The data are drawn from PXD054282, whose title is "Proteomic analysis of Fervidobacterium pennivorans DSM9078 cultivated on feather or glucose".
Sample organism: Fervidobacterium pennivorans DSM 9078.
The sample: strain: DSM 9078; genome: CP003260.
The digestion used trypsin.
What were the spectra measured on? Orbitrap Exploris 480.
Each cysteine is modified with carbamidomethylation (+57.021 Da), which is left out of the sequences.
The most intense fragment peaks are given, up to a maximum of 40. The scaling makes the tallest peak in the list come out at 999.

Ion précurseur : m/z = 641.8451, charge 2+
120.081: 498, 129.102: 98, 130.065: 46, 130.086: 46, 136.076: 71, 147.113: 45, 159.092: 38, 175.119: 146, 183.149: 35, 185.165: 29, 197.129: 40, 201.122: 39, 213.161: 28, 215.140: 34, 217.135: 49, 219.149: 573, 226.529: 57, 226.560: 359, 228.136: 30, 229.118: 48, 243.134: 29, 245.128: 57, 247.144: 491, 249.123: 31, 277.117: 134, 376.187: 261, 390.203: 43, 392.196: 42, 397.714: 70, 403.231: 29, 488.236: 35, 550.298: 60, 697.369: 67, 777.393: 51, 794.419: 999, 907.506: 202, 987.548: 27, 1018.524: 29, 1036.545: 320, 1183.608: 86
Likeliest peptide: VFELPFFVER
Estimated confidence: 0.99
Competing matches: none
Calculated mass: 1281.6758 Da
Bonds covered: 8 of 9
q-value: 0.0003
From protein: Dipeptidyl aminopeptidase/acylaminoacyl peptidase (Ferpe_1527, H9UDK2)
Location: 111-120
Precursor neutral mass: 1281.676 Da
Order not shown by the fragments: V8-E9
Assignments:
y1 175.119
y3 403.231
y4 550.298
y5 697.369
y6 794.419
y6^2 397.714
y7 907.506
y8 1036.545
y9 1183.608
b2 247.144
b3 376.187
y6-NH3 777.393
a2 219.149
VE-CO internal 201.122
EL-CO internal 215.140
PF-CO internal 217.135
VE internal 229.118
EL internal 243.134
PF internal 245.128
FE-CO internal 249.123
FE internal 277.117
FEL internal 390.203
PFF internal 392.196
immonium F 120.081